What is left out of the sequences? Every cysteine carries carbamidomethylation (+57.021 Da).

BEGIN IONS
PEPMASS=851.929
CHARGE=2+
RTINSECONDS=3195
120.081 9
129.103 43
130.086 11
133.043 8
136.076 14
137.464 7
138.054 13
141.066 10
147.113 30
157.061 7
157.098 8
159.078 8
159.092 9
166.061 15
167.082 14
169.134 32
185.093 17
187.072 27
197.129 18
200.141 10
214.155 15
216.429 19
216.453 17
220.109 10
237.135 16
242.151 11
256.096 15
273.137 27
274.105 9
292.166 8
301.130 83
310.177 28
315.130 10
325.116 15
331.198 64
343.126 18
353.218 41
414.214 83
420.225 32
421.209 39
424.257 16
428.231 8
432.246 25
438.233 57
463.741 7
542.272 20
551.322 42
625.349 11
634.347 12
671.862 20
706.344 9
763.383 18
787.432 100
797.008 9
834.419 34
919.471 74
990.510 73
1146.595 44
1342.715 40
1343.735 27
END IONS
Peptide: ADSSPVK(+27.99)AGVETTTPSK (90%)
Elemental formula: C71H119N19O29
Calculated mass: 1701.8421 Da
Intensity explained: 41%
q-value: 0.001
Neutral mass: 1701.843 Da
Peak assignments: 129.103 -> y(1)-H2O, 130.086 -> y(1)-NH3, 147.113 -> y(1), 159.078 -> a(2), 187.072 -> b(2), 256.096 -> b(3)-H2O, 274.105 -> b(3), 331.198 -> y(3), 343.126 -> b(4)-H2O, 353.218 -> int. PVK(+27.99), 421.209 -> b(9)++, 424.257 -> int. PVK(+27.99)A, 432.246 -> y(4), 634.347 -> y(6), 671.862 -> y(13)++, 763.383 -> y(7), 919.471 -> y(9), 990.510 -> y(10), 1146.595 -> y(11), 1342.715 -> y(13)

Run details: Sample organism: Homo sapiens. The sample: material: wound fluid; clinical group: fingertip amputation wound; treatment: silicone finger cap. Digestion of the proteins employed trypsin. Data were collected on Q Exactive HF.